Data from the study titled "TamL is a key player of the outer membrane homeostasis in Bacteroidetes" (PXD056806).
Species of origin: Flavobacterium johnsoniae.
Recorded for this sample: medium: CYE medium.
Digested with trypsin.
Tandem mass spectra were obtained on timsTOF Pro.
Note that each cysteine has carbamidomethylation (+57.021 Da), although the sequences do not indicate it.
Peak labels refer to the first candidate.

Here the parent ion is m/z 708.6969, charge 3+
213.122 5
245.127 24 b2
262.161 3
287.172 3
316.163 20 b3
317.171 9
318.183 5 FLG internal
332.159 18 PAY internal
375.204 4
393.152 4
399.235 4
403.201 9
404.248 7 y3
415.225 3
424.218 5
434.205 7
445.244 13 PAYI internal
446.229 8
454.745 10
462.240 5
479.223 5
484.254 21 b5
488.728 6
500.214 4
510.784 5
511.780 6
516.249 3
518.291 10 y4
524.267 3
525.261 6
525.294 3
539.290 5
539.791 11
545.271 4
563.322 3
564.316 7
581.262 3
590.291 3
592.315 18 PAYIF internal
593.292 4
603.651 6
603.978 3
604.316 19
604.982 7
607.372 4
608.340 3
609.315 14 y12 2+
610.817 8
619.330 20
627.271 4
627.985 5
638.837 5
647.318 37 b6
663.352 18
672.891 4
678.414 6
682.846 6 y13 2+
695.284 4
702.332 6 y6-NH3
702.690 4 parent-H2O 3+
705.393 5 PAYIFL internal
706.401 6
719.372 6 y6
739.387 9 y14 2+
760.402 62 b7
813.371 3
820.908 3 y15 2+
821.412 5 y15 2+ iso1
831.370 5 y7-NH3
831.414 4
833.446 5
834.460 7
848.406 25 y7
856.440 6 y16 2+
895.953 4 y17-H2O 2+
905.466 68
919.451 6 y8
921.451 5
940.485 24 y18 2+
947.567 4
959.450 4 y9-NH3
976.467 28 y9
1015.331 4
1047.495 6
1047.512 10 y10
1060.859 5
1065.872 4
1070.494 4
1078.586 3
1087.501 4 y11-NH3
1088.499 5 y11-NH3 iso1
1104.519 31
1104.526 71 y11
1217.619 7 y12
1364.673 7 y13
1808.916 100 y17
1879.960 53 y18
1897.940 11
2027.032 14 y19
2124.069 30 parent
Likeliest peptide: PFAPAYIFLGAGAENSNKEK (almost certain)
Formula: C98H146N24O29
Bond coverage: 16 of 19
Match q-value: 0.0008
Protein match: DUF3078 domain-containing protein (SAMN05444388_101411, A0A1M5GH43)
Precursor neutral mass: 2123.069 Da